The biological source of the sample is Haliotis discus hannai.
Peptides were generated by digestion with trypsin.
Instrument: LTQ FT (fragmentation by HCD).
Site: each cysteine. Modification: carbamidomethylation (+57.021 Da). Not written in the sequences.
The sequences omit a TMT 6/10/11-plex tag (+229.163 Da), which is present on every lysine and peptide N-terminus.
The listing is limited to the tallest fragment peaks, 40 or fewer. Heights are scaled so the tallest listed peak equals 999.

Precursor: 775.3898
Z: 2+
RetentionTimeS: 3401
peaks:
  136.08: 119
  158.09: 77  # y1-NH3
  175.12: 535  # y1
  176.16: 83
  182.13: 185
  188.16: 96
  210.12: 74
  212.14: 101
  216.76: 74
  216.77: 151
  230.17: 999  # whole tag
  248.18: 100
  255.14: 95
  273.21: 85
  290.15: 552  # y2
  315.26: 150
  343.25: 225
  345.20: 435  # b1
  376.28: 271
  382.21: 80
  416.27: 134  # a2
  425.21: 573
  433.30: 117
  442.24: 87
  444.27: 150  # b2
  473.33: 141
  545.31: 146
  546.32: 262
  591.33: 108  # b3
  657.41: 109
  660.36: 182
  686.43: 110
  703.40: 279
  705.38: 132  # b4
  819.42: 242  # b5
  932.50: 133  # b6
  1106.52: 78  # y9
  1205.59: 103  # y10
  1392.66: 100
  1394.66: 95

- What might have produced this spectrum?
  {"DVFNNLVNDDR": "90%"}